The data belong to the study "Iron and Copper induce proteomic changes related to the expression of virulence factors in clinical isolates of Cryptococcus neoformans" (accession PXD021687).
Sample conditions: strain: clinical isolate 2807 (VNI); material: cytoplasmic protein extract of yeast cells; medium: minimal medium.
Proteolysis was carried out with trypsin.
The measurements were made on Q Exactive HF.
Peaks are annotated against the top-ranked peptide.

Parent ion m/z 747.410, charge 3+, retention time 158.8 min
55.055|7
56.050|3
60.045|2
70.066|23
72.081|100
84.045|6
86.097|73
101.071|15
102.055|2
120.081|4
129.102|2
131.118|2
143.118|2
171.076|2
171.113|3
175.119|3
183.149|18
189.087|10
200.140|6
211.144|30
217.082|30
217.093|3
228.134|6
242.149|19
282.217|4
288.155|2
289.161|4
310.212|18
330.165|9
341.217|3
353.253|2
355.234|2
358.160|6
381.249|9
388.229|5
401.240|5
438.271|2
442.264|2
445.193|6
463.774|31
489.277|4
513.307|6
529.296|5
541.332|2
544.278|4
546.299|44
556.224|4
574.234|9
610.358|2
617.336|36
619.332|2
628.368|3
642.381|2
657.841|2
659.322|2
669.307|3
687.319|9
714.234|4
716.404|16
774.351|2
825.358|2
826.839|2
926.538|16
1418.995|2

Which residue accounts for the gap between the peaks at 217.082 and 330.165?
With a residue mass of 113.084, leucine or isoleucine (L/I) matches the gap of 113.083.

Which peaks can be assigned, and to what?
175.119: y1 +R, 289.161: y2 +N, 388.229: y3 +V, 489.277: y4 +T, 546.299: y5 +G, 617.336: y6 +A, 716.404: y7 +V, 926.538: y9 +PL, 463.774: y9(2+), 513.307: y10(2+) +V, 217.082: b2 +SE, 330.165: b3 +L, 445.193: b4 +D, 574.234: b5 +E, 687.319: b6 +L, 774.351: b7 +S, 556.224: b5-18, 669.307: b6-18, 60.045: a1, 189.087: a2, 659.322: a6, 143.118: internal VA-28, 171.113: internal VA, 183.149: internal PL-28, 200.140: internal QV-28, 211.144: internal PL, 228.134: internal QV, 242.149: internal LQ, 288.155: internal LSS, 310.212: internal VPL, 341.217: internal LQV, 355.234: internal LLQ, 358.160: internal ELD, 381.249: internal PLVA, 401.240: internal LSSL, 438.271: internal LQVP, 442.264: internal SLLQ, 70.066: immonium P, 72.081: immonium V, 84.045: immonium E-18, 86.097: immonium L/I, 101.071: immonium Q, 102.055: immonium E

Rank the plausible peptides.
SELDELSSLLQVPLVAGTVNR
ID confidence: 99%

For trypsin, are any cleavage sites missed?
None present.

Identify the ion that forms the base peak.
The peak at m/z 72.081 comes from immonium V, that is, the immonium ion of valine.

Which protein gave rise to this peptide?
Eukaryotic translation initiation factor 6 (TIF6, J9VT09), residues 168 to 188.

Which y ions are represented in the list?
y1, y2, y3, y4, y5, y6, y7, y9 and y10.